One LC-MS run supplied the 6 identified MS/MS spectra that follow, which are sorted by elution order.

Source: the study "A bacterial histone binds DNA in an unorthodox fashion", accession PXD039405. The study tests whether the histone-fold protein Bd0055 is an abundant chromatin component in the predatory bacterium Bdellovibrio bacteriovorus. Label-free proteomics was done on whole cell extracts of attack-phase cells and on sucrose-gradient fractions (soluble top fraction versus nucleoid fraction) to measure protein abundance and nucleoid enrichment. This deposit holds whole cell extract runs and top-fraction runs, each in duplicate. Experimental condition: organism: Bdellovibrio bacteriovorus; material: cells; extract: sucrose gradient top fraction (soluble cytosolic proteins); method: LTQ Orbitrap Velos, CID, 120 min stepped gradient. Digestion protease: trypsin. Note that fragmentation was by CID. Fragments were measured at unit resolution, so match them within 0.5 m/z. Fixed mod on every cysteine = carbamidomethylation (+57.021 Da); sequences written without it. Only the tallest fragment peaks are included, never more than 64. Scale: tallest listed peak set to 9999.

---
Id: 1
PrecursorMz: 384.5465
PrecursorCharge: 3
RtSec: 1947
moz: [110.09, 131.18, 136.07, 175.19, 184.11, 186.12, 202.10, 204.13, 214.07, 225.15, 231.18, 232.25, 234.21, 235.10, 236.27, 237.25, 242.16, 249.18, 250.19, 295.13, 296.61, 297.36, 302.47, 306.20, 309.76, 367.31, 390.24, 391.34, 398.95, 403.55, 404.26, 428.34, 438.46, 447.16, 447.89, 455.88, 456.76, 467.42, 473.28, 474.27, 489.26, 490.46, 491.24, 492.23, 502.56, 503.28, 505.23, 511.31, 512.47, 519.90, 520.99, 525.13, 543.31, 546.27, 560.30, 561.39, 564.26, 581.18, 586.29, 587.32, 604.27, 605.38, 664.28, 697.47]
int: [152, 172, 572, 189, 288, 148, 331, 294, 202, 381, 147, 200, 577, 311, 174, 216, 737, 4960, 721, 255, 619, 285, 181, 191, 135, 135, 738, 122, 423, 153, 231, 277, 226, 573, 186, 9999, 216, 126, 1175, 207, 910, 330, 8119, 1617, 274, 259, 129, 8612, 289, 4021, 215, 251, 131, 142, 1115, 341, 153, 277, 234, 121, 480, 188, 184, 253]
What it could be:
- LQNVHAVTNR (99%)
Calculated mass: 1150.6207 Da | Error: -2.6 ppm | Explained intensity: 35% | Protein's organism: Bdellovibrio bacteriovorus | Precursor neutral mass: 1150.618 Da
Marked peaks: y3 at 390.24, y4 at 489.26, y5 at 560.30, y6 at 697.47, y7^2 at 398.95, y8^2 at 455.88, y9^2 at 519.90, b2 at 242.16, b2-17 at 225.15, a2 at 214.07, y3 iso1 at 391.34, y4 iso1 at 490.46, y5 iso1 at 561.39

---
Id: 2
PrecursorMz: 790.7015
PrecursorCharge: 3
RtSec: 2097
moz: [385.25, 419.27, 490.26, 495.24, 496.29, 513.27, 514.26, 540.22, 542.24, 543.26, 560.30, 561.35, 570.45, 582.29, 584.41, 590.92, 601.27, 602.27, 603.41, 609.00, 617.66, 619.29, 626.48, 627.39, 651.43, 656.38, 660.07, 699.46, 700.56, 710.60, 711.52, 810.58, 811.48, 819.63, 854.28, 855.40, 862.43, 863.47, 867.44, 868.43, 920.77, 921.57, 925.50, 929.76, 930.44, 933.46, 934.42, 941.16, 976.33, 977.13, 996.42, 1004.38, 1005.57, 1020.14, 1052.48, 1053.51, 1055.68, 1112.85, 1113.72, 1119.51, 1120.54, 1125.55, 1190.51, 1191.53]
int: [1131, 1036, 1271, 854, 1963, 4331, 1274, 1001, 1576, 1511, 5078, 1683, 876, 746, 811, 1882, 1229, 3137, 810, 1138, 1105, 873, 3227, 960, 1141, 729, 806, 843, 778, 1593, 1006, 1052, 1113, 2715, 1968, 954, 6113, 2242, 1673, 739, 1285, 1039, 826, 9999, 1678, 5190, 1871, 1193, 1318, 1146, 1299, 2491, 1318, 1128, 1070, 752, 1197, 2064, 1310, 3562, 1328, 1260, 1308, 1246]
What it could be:
- KQGAQPGAEGQQADAAEGGEASANK (99%)
Calculated mass: 2369.0844 Da | Error: -0.7 ppm | Explained intensity: 68% | Protein's organism: Bdellovibrio bacteriovorus | Precursor neutral mass: 2369.083 Da
Marked peaks: y4 at 419.27, y5 at 490.26, y6 at 619.29, y9 at 862.43, y10 at 933.46, y11 at 1004.38, y12 at 1119.51, y12^2 at 560.30, y13 at 1190.51, y14^2 at 660.07, y20^2 at 929.76, b4 at 385.25, b5 at 513.27, b9 at 867.44, b11 at 1052.48, b12^2 at 590.92, b13^2 at 626.48, b17^2 at 819.63, b20^2 at 941.16, b23^2 at 1055.68, y6-18 at 601.27, y6-17 at 602.27, b5-18 at 495.24, b5-17 at 496.29, b17-18^2 at 810.58, b22^2 or y22-18^2 at 1020.14, b5 iso1 at 514.26, y6-17 iso1 at 603.41, y9 iso1 at 863.47, b9 iso1 at 868.43, y10 iso1 at 934.42, y11 iso1 at 1005.57, b11 iso1 at 1053.51, y12 iso1 at 1120.54

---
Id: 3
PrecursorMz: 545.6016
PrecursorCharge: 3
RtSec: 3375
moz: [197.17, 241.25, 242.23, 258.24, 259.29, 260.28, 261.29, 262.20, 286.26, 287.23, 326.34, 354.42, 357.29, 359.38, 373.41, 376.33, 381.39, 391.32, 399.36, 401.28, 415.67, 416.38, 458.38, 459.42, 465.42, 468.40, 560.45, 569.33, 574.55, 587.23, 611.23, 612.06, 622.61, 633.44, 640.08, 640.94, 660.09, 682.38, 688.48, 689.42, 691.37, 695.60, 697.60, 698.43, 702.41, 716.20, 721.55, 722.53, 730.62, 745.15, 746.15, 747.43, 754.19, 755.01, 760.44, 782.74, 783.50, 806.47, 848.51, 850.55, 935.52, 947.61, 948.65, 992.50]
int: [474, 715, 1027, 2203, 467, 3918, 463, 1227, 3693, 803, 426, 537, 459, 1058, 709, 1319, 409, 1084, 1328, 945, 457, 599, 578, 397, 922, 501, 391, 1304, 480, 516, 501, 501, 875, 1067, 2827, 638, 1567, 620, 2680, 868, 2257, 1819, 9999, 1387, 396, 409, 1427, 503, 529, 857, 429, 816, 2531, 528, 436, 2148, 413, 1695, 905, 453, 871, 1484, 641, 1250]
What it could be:
- AGLDGHHPEFQEAVK (99%)
Calculated mass: 1633.7849 Da | Error: -1.2 ppm | Explained intensity: 43% | Protein's organism: Bdellovibrio bacteriovorus | Precursor neutral mass: 1633.783 Da
Marked peaks: y5 at 574.55, y6 at 721.55, y7 at 850.55, y8 at 947.61, y11^2 at 640.08, y12^2 at 697.60, y13^2 at 754.19, y14^2 at 782.74, b3 at 242.23, b4 at 357.29, b7 at 688.48, b12^2 at 660.09, b13^2 at 695.60, y8-18^2 or y12^3 at 465.42, b14^2 or y13-18^2 at 745.15, b7 iso1 at 689.42, y6 iso1 at 722.53, y8 iso1 at 948.65

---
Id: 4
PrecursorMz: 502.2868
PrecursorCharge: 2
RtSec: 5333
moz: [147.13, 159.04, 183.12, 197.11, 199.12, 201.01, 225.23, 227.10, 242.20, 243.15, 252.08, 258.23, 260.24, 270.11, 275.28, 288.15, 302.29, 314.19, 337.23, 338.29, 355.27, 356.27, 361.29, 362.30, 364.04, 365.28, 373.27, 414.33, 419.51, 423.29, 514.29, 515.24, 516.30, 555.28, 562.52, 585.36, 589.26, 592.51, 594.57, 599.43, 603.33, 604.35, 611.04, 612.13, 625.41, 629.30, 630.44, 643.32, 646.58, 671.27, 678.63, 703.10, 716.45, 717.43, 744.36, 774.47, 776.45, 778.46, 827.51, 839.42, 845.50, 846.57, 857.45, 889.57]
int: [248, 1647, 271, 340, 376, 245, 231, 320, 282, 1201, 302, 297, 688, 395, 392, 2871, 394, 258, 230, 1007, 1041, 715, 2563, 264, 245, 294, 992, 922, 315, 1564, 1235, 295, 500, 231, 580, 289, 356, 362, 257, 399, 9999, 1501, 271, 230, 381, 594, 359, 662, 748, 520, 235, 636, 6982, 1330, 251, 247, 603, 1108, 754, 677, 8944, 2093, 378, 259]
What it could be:
- SAELLETLK (99%)
Calculated mass: 1002.5597 Da | Error: -0.7 ppm | Explained intensity: 74% | Protein's organism: Bdellovibrio bacteriovorus | Precursor neutral mass: 1002.559 Da
Marked peaks: y1 at 147.13, y2 at 260.24, y3 at 361.29, y5 at 603.33, y6 at 716.45, y7 at 845.50, y7^2 at 423.29, b2 at 159.04, b3 at 288.15, b5 at 514.29, b6 at 643.32, b7 at 744.36, b8 at 857.45, y2-18 at 242.20, y2-17 at 243.15, y5-18 at 585.36, y7-18 at 827.51, y7-18^2 at 414.33, b3-18 at 270.11, b6-18 at 625.41, b8-18 at 839.42, y3 iso1 at 362.30, b5 iso1 at 515.24, y5 iso1 at 604.35, y6 iso1 at 717.43, y7 iso1 at 846.57

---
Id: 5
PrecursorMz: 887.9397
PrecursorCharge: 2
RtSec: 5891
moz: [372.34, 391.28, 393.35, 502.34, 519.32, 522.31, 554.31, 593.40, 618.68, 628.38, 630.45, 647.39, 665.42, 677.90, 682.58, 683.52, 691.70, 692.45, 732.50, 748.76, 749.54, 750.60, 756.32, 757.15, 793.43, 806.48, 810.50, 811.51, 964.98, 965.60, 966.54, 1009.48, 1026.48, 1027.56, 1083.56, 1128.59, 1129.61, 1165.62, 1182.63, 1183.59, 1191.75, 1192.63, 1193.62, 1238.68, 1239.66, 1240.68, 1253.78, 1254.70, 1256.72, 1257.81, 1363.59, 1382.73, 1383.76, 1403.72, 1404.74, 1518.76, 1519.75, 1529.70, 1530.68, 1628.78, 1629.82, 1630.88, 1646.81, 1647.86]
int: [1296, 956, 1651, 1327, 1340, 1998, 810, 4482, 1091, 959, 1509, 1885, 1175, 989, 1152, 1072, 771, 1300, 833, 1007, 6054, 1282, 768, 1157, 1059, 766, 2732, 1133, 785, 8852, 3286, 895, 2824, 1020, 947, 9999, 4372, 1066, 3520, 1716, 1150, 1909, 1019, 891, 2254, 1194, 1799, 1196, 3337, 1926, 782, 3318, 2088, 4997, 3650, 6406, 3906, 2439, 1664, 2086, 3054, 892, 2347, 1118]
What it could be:
- KQDFQYSEGVAEFVK (99%)
Calculated mass: 1773.8574 Da | Error: +4.2 ppm | Explained intensity: 88% | Protein's organism: Bdellovibrio bacteriovorus | Precursor neutral mass: 1773.865 Da
Marked peaks: y3 at 393.35, y4 at 522.31, y5 at 593.40, y6 at 692.45, y7 at 749.54, y9 at 965.60, y10 at 1128.59, y11 at 1256.72, y12 at 1403.72, y13 at 1518.76, y14 at 1646.81, b3 at 372.34, b4 at 519.32, b5 at 647.39, b6 at 810.50, b8 at 1026.48, b9 at 1083.56, b10 at 1182.63, b11 at 1253.78, b12 at 1382.73, b12^2 at 691.70, b13 at 1529.70, b14 at 1628.78, y7-17 at 732.50, y11-18 at 1238.68, y11-17 at 1239.66, y14-17 at 1629.82, b4-17 at 502.34, b5-17 at 630.45, b6-17 at 793.43, b8-17 at 1009.48, b10-17 at 1165.62, b13-18^2 at 756.32, y7 iso1 at 750.60, b6 iso1 at 811.51, y9 iso1 at 966.54, b8 iso1 at 1027.56, y10 iso1 at 1129.61, b10 iso1 at 1183.59, y11-17 iso1 at 1240.68, b11 iso1 at 1254.70, y11 iso1 at 1257.81, b12 iso1 at 1383.76, y12 iso1 at 1404.74, y13 iso1 at 1519.75, b13 iso1 at 1530.68, y14-17 iso1 at 1630.88, y14 iso1 at 1647.86

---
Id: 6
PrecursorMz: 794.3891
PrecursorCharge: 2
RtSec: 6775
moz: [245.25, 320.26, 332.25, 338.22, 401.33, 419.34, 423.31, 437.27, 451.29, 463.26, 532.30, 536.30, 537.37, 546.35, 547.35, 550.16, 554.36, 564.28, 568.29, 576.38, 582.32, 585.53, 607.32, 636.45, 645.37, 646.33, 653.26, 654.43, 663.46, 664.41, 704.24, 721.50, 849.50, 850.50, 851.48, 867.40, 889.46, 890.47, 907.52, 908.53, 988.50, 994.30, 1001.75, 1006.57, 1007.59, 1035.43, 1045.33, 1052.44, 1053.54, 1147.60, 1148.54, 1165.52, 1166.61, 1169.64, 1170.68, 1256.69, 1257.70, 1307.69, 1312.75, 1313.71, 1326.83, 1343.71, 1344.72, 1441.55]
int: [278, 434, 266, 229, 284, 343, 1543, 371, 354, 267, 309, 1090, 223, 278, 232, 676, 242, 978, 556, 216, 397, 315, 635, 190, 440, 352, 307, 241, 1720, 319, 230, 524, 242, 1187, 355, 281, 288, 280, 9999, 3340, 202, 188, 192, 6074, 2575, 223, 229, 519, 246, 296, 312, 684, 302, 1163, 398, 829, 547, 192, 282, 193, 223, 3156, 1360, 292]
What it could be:
- MISSYVGENALFEK (99%)
Calculated mass: 1586.7650 Da | Error: -0.9 ppm | Explained intensity: 85% | Precursor neutral mass: 1586.764 Da
Marked peaks: y3 at 423.31, y4 at 536.30, y5 at 607.32, y6 at 721.50, y7 at 850.50, y8 at 907.52, y9 at 1006.57, y10 at 1169.64, y10^2 at 585.53, y11 at 1256.69, y12 at 1343.71, b2 at 245.25, b3 at 332.25, b4 at 419.34, b5 at 582.32, b8 at 867.40, b10 at 1052.44, b11 at 1165.52, b12 at 1312.75, y8-18 at 889.46, y9-18 at 988.50, b4-18 at 401.33, b5-18 at 564.28, b8-18 at 849.50, b10-17 at 1035.43, b11-18 at 1147.60, b11-17 at 1148.54, a5 at 554.36, b6-18 or y12-18^2 at 663.46, y4 iso1 at 537.37, y7 iso1 at 851.48, y8 iso1 at 908.53, y9 iso1 at 1007.59, b10 iso1 at 1053.54, b11 iso1 at 1166.61, y10 iso1 at 1170.68, y11 iso1 at 1257.70, b12 iso1 at 1313.71, y12 iso1 at 1344.72